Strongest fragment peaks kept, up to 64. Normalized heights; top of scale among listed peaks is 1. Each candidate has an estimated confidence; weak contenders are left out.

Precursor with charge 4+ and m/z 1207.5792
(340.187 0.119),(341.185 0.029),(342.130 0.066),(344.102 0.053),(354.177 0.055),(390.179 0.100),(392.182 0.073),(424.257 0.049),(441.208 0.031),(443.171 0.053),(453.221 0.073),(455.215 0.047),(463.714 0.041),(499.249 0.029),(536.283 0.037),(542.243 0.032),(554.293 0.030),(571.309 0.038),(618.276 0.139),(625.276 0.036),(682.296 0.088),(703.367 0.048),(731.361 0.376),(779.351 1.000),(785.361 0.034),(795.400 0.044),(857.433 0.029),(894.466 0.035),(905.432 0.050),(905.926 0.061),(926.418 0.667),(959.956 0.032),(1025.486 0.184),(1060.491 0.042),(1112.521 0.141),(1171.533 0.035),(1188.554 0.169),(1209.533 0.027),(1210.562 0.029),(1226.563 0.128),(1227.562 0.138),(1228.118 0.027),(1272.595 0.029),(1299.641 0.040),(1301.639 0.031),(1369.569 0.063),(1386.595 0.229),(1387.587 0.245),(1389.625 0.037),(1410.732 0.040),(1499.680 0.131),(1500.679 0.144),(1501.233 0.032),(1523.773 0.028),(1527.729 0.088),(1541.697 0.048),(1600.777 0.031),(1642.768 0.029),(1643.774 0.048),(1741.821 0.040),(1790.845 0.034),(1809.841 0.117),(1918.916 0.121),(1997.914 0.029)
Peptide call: no peptide assigned
Observed mass: 4826.288 Da

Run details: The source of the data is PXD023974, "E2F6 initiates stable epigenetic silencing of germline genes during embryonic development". The sample was prepared from Mus musculus. Recorded for this sample: strain: E14TG2a embryonic stem cells; material: nuclear extract; genotype: 3xHA-E2F6 expressing; treatment: anti-HA immunoprecipitation. Acquisition was done on Q Exactive Plus.